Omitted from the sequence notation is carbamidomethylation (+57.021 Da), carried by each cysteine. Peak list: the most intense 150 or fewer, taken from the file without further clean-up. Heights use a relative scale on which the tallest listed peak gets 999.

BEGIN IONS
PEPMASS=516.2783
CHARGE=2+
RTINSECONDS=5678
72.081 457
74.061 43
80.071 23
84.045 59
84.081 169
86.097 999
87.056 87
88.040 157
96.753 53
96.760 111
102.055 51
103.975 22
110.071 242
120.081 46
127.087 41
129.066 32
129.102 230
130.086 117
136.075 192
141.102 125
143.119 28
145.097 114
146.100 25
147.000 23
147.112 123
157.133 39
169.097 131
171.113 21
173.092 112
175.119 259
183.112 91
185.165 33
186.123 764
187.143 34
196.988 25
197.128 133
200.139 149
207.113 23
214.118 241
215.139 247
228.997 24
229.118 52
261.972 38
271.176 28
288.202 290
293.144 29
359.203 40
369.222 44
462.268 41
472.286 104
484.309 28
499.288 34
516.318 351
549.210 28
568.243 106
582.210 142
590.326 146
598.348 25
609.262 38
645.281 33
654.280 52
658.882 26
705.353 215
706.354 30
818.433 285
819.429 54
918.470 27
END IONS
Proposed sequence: NVIDQSSLR
Certainty: 0.99
PTMs: none; Molecular formula: C42H74N14O16; Monoisotopic mass: 1030.5407 Da; Precursor mass error: +1.3 ppm; Bonds covered: 6 of 8; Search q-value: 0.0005; Protein: ArsA/GET3 Anion-transporting ATPase-like domain-containing protein (TRIADDRAFT_57863, B3S1S0); Measured neutral mass: 1030.542 Da; Order taken from the database: N1-V2
What each peak is:
72.081	immonium V
84.045	immonium Q-NH3
86.097	immonium L/I
87.056	a1
88.040	immonium D
175.119	y1
186.123	a2
214.118	b2
229.118	internal ID
271.176	y2-NH3
288.202	y2
462.268	y4
590.326	y5
705.353	y6
706.354	y6+i
818.433	y7
819.429	y7+i

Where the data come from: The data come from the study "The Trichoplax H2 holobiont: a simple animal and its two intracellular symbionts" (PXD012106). Sampled organism(s): Trichoplax sp. H2. The sample: material: whole animals. Digested with trypsin. How were the spectra acquired? On Q Exactive, using HCD.